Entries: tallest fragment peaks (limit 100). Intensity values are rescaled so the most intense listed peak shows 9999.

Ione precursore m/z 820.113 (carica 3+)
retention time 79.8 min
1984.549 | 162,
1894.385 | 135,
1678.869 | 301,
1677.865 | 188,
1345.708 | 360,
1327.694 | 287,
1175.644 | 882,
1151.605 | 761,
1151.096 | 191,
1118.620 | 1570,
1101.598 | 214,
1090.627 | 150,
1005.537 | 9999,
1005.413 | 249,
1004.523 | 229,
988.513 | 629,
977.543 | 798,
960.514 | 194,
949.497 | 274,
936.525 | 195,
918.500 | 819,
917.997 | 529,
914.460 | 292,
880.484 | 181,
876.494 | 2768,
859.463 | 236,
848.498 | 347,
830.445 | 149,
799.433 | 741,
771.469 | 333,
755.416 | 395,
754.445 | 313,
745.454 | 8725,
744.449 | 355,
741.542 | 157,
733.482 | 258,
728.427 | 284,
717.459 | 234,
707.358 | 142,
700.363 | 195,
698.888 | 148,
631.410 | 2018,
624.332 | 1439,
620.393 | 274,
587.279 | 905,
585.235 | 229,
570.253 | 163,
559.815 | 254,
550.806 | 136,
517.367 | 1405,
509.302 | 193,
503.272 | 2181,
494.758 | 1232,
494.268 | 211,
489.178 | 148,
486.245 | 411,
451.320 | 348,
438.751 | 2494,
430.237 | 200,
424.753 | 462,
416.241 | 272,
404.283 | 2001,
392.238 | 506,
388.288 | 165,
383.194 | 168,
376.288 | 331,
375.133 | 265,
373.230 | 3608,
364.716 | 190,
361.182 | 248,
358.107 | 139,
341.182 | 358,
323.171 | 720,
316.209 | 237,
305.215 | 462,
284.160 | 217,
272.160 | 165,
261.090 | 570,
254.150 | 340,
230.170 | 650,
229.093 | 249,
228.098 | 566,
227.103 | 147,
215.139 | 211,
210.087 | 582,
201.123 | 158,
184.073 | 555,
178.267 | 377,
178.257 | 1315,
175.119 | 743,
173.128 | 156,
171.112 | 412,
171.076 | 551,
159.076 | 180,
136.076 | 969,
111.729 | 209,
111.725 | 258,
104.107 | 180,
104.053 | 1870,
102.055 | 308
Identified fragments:
ion	m/z
b3	624.332
Y immonium	136.076
y5	587.279
y13²⁺ M+1	918.500
y1	175.119
y7	799.433
y13²⁺	917.997
cleaved tag	305.215
y10²⁺	755.416
E immonium	102.055
y8	914.460
b6	949.497
y3	361.182
y6	700.363
b11²⁺	936.525
b2	509.302
y5-NH3	570.253
b9²⁺	830.445
What it could be:
#1 (tmtpro)-FGDPLDYK(tmtpro)DVIPEADR (very likely, 90%)
PTMs: a TMTpro tag on the N-terminus and a TMTpro tag on K8; Chemical formula: C99[13C]14H174N22[15N]4O34; Monoisotopic mass: 2457.3037 Da; Share of listed intensity explained: 13%; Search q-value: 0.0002; Precursor neutral mass: 2457.317 Da; Stretches of unproven order: F1-G2, P4-D6, Y7-K8, P12-E13, A14-D15

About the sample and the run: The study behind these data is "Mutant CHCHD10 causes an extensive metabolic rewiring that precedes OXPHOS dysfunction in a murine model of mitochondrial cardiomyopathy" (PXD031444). Organism(s): Mus musculus. Digestion enzyme: trypsin. Fragmentation: HCD; instrument: Orbitrap Fusion Lumos.